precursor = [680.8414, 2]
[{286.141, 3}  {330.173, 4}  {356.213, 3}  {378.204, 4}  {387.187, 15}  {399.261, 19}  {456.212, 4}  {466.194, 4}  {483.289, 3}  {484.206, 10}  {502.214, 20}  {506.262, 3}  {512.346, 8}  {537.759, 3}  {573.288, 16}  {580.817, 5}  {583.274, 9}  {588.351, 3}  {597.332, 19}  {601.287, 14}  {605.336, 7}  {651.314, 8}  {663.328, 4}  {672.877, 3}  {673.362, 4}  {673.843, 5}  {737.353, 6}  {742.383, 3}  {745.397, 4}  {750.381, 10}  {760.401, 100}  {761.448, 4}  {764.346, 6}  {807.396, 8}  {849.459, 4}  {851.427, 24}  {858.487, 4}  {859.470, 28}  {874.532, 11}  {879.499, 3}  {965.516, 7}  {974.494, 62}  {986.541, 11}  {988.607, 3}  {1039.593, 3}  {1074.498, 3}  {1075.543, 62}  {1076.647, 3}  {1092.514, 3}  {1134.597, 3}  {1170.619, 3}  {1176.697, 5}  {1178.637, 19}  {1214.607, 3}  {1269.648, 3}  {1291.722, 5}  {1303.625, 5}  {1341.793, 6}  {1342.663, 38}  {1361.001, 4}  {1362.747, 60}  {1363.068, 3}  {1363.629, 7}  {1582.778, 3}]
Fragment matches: 483.289 = y3 +K(+86.04)IH, 597.332 = y4 +N, 760.401 = y5 +Y, 859.470 = y6 +V, 974.494 = y7 +D, 1075.543 = y8 +T, 286.141 = b3 +DGL, 387.187 = b4 +T, 502.214 = b5 +D, 601.287 = b6 +V, 764.346 = b7 +Y, 1092.514 = b9 +NK(+86.04), 1170.619 = y9-H2O, 484.206 = b5-H2O, 583.274 = b6-H2O, 1074.498 = b9-H2O, 537.759 = b9-H2O^2, 573.288 = a6
Sequence: DGLTDVYNK(+86.04)IH
Reliability: 0.90
Alternatives: none found
PTMs: hydroxyisobutyrylation on K9 | Calculated mass: 1359.6670 Da | Precursor mass error: +0.9 ppm | Explained intensity: 52% | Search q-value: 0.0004 | Source protein: Acetyl-CoA acetyltransferase, mitochondrial (Acat1, Q8QZT1) | Protein positions: 179-189 | Taxon: Mus musculus | Measured neutral mass: 1359.668 Da | Specificity: one end was not made by the enzyme | Order not fixed by the main ion series: D1-L3, I10-H11

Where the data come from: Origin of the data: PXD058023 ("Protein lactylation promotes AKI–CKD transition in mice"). Sample organism: Mus musculus. Recorded for this sample: material: kidney. Enzyme: trypsin. Mass spectrometer used: timsTOF Pro. Charge deconvolution was applied to those fragments whose charge was readable.